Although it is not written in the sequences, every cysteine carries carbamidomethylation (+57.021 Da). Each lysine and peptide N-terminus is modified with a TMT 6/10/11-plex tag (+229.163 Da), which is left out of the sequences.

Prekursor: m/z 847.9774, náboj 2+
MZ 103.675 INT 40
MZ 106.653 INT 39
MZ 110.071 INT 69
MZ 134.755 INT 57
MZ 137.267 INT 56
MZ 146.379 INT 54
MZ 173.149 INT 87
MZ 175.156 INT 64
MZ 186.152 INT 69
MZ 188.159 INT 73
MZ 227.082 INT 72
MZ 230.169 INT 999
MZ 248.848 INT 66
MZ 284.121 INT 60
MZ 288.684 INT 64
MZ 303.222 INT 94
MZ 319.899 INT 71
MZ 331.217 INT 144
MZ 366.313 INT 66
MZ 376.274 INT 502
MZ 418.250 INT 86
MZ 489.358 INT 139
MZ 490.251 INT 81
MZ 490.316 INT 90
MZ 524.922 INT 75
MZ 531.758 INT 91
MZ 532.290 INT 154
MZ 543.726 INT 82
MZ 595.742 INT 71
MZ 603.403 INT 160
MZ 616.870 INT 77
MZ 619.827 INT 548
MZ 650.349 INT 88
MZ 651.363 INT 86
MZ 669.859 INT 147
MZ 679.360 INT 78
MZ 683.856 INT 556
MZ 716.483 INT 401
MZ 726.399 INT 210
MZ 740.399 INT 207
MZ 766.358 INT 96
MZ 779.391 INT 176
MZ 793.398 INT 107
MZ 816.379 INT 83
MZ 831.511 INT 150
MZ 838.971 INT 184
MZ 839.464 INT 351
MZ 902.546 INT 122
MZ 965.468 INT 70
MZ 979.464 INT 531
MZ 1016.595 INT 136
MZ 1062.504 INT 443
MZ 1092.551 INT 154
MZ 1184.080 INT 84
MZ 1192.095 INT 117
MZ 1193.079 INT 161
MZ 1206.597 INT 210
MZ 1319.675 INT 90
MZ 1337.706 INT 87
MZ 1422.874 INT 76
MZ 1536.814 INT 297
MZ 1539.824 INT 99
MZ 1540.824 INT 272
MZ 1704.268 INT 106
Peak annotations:
- y1, 376.274
- y2, 489.358
- y3, 603.403
- y4, 716.483
- y5, 831.511
- y6, 902.546
- y7, 1016.595
- b1, 331.217
- b2, 418.250
- b3, 532.290
- b4, 679.360
- b5, 793.398
- b7, 979.464
- b8, 1092.551
- b9, 1206.597
- b10, 1319.675
- a1, 303.222
- a4, 651.363
- prec-H2O 2+, 838.971
- prec-NH3 2+, 839.464
- whole tag, 230.169
Leading candidate: TSNFNADINLK (99%)
Formula: C69[13C]8H125N17[15N]2O23
Monoisotopic mass: 1693.9405 Da
Error: -0.1 ppm
Share of listed intensity explained: 47%
Backbone bonds with an ion: 10 of 10
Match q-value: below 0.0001
Protein match: Complement component C9 (C9, A0ABI8A5A3)
Location: 232-242
Organism: Felis catus
Measured neutral mass: 1693.940 Da
Order not fixed by the main ion series: none

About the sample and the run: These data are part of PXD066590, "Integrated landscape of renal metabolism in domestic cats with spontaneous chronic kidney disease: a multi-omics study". The sample was prepared from Felis catus. The sample: material: kidney cortex. The peptides result from digestion with trypsin. Source instrument: Orbitrap Fusion Lumos.